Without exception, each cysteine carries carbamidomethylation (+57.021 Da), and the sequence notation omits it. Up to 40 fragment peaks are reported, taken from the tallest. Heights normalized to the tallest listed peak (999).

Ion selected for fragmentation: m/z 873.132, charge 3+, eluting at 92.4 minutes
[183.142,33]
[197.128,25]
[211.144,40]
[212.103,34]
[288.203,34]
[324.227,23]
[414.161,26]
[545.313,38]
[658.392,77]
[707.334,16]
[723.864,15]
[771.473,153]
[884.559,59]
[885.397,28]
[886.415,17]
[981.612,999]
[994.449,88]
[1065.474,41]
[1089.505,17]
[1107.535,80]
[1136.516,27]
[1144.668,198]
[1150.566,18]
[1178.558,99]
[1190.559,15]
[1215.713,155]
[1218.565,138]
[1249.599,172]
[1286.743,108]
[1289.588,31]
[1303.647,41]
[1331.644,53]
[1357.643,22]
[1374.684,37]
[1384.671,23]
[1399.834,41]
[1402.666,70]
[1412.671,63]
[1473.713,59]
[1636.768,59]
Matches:
  [-17.0265]-QIPNSDKHWEIAAYPILLQELR (0.99)
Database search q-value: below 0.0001
Source protein: chitinase (SMACR_07398, A0A8S8ZNH4)
Position in protein: 151-172
Precursor neutral mass: 2616.374 Da
Labelled peaks: 197.13 (a2+); 211.14 (internal IP); 212.10 (internal PN); 288.20 (y2+); 324.23 (internal PIL); 414.16 (internal PNSD); 545.31 (y4+); 658.39 (y5+); 771.47 (y6+); 884.56 (y7+); 886.42 (b8-NH3+); 981.61 (y8+); 1089.51 (b9+); 1144.67 (y9+); 1190.56 (a10+); 1215.71 (y10+); 1218.57 (b10+); 1286.74 (y11+); 1303.65 (a11+); 1331.64 (b11+); 1374.68 (a12+); 1384.67 (b12-H2O+); 1399.83 (y12+); 1402.67 (b12+); 1473.71 (b13+); 1636.77 (b14+)

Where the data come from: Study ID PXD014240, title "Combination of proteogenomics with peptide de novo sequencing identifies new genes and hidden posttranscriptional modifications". organism=Sordaria macrospora. Sample details: strain: R19027 (wild type); genotype: wild type; genome: PRJNA391581; material: mycelium; time: 7 days; medium: BMM liquid medium; method: trypsin digestion, pH 8. The protein sample was treated with trypsin for digestion.